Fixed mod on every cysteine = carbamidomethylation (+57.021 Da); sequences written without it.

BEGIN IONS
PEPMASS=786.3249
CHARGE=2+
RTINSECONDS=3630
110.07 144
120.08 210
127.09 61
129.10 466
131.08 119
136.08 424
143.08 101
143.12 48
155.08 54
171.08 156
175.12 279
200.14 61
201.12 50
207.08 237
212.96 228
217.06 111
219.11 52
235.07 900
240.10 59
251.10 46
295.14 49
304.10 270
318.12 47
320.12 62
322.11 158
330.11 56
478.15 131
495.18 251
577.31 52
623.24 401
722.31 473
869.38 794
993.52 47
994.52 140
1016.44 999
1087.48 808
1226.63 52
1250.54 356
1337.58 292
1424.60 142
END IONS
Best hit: M[Oxidation]SSYAFFVQCCR (near certain, 99%)
Molecular formula: C67H98N18O20S3
Precursor mass error: -0.9 ppm
Intensity explained: 81%
Taxon: Dreissena polymorpha
Observed mass: 1570.635 Da
Order not fixed by the main ion series: none
Marked peaks: 120.08 is imm F, 136.08 is imm Y, 171.08 is b2-CH4SO, 175.12 is y1, 207.08 is a2, 217.06 is b2-H2O, 219.11 is internal AF, 235.07 is b2, 251.10 is internal SY, 295.14 is internal FF, 304.10 is b3-H2O, 318.12 is y2-NH3, 322.11 is b3, 478.15 is y3-NH3, 495.18 is y3, 623.24 is y4, 722.31 is y5, 869.38 is y6, 1016.44 is y7, 1087.48 is y8, 1250.54 is y9, 1337.58 is y10, 1424.60 is y11

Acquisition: The sample was prepared from Dreissena polymorpha. Digestion: trypsin. The mass spectrometer was Q Exactive HF.